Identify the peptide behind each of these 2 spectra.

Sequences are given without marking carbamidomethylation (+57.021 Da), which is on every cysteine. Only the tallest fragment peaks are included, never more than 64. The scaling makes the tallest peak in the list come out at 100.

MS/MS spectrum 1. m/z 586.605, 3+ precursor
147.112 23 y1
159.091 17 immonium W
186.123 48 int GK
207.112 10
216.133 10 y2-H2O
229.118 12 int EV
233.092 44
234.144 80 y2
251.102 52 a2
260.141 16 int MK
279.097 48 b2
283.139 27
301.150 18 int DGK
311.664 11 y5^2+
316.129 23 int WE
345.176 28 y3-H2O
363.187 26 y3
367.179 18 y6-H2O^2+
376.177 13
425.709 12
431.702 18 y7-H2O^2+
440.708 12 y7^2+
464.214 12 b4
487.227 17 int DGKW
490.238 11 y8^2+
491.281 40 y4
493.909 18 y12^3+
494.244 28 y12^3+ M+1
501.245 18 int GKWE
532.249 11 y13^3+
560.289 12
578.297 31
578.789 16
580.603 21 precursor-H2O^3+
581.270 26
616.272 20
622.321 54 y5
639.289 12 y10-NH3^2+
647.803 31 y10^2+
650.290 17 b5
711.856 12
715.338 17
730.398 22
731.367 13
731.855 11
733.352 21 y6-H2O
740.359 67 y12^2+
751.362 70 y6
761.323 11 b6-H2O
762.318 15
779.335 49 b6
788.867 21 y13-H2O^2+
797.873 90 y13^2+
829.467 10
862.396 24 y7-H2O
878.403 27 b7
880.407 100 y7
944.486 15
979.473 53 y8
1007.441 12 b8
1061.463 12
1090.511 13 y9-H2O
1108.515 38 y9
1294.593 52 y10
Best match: YDGKWEVEEMKESK
Match confidence: 0.99
Formula: C77H116N18O27S
Matched intensity: 81%

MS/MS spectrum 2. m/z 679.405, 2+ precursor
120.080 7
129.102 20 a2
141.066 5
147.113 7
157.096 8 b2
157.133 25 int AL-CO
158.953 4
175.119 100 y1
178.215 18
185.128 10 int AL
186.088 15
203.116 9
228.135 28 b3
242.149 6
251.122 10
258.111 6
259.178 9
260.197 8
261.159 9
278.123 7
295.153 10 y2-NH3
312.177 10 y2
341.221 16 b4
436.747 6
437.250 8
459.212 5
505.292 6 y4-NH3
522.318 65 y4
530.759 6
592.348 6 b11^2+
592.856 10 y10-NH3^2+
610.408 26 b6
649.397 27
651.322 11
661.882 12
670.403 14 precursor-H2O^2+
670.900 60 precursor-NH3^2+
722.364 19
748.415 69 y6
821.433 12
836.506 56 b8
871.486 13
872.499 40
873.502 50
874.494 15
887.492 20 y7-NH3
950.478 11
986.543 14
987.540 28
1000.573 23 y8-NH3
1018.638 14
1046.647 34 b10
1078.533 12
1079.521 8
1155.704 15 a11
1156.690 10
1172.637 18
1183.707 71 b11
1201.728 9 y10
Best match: GVALLRPEPLHR
Match confidence: 0.99
Formula: C61H104N20O15
Matched intensity: 61%

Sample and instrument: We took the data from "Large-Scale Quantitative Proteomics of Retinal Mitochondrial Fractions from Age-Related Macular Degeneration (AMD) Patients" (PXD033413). This sample is of Homo sapiens origin. Sample details: material: retinal pigment epithelium, organelle-enriched fraction; clinical group: no AMD (Minnesota Grading System stage 1). Digestion of the proteins employed trypsin. The spectra were recorded on Orbitrap Fusion Lumos.